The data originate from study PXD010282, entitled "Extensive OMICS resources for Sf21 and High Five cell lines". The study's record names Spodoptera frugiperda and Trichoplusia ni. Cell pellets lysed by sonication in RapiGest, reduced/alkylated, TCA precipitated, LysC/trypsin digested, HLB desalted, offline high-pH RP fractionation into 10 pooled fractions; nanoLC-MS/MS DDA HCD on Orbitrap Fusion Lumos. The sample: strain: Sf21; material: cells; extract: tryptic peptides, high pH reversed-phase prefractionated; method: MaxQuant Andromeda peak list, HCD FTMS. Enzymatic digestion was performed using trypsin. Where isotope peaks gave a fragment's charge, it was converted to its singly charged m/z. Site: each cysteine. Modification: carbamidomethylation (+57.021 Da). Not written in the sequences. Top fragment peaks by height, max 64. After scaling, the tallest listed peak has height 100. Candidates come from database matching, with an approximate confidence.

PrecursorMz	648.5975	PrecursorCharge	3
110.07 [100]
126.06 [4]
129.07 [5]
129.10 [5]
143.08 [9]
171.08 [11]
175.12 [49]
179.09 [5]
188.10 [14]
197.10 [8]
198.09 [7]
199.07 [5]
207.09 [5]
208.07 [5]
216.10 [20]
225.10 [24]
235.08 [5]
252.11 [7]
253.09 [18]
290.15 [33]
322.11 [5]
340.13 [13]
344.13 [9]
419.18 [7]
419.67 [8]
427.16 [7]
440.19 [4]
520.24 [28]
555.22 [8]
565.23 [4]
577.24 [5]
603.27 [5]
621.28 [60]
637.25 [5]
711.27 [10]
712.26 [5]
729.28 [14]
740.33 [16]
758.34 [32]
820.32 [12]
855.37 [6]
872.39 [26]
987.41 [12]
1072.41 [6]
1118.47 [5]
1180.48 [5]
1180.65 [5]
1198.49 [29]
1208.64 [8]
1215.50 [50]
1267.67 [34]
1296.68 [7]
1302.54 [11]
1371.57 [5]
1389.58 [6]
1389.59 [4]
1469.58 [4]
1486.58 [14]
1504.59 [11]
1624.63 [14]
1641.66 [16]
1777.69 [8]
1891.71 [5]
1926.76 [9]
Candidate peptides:
1. NTSHDSSPMDNHTTEDR | very high, 99%
Modifications: none
Calculated monoisotopic mass: 1942.7711 Da
Precursor error: -0.2 ppm
Share of listed intensity explained: 80%
Backbone bonds with an ion: 14 of 16
Source protein: phosphatidylinositol-3,5-bisphosphate 3-phosphatase (LOC118274483, A0A2H1V9A1)
Location: 857-873
Organism: Spodoptera frugiperda
Precursor neutral mass: 1942.771 Da
Residues the ladder does not order: N1-T2, P8-M9
Marked peaks: immonium H = 110.07; y5 = 621.28; y10 = 1215.50; y1 = 175.12; y2 = 290.15; y6 = 758.34; y10-17 = 1198.49; y4 = 520.24; y7 = 872.39; SH internal = 225.10; b2 = 216.10; HD internal = 253.09; y14 = 1641.66; y6-18 = 740.33; y13-18 = 1486.58; y14-17 = 1624.63; b7 = 729.28; a2 = 188.10; SHD internal = 340.13; y8 = 987.41; y11 = 1302.54; y13 = 1504.59; b7-18 = 711.27; PMD internal = 344.13; b5 = 555.22; SH-28 internal = 197.10; y4-17^2 = 252.11; b2-18 = 198.09; y3 = 419.18; SHDS internal = 427.16; y7-17 = 855.37; y12 = 1389.58; b10 = 1072.41; b7-17 = 712.26; SH-18 internal = 207.09; y5-18 = 603.27; y12-18 = 1371.57; SHD-18 internal = 322.11; b2-17 = 199.07; b4 = 440.19